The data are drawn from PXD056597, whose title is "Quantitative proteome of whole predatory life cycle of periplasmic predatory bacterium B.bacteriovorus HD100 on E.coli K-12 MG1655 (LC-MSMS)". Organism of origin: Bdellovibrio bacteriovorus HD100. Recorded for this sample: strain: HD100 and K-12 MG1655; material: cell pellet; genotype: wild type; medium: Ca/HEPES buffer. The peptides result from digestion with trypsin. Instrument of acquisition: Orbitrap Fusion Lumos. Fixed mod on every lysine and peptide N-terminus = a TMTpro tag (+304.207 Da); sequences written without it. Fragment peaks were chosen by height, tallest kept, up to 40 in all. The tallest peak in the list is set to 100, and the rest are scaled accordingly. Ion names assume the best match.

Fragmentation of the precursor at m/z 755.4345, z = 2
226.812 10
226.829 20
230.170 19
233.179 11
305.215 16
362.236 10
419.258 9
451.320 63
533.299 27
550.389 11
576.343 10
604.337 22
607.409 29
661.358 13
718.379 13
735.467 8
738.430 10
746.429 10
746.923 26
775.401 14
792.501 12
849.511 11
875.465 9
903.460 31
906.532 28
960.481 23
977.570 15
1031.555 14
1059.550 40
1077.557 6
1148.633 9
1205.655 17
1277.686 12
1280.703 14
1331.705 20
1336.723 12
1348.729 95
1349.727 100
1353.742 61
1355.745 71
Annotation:
y1 +K 451.320
y2 +V 550.389
y3 +G 607.409
y4 +Q 735.467
y6 +GG 849.511
y7 +G 906.532
y8 +A 977.570
y10 +GN 1148.633
b1 +G 362.236
b2 +G 419.258
b3 +N 533.299
b4 +A 604.337
b5 +G 661.358
b6 +G 718.379
b7 +G 775.401
b8 +Q 903.460
b9 +G 960.481
b10 +V 1059.550
a4 576.343
a8 875.465
a10 1031.555
precursor-H2O(2+) 746.429
precursor-NH3(2+) 746.923
tag ion 305.215
Potential peptides:
#1 GGNAGGGQGVK	0.99
Calculated mass: 1508.8556 Da
Precursor mass error: -0.8 ppm
Matched intensity: 48%
Bonds covered: 10 of 10
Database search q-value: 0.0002
Protein match: DUF1585 domain-containing protein (Bd2532, Q6MK78)
Location: 536-546
Neutral mass: 1508.854 Da
Order not shown by the fragments: none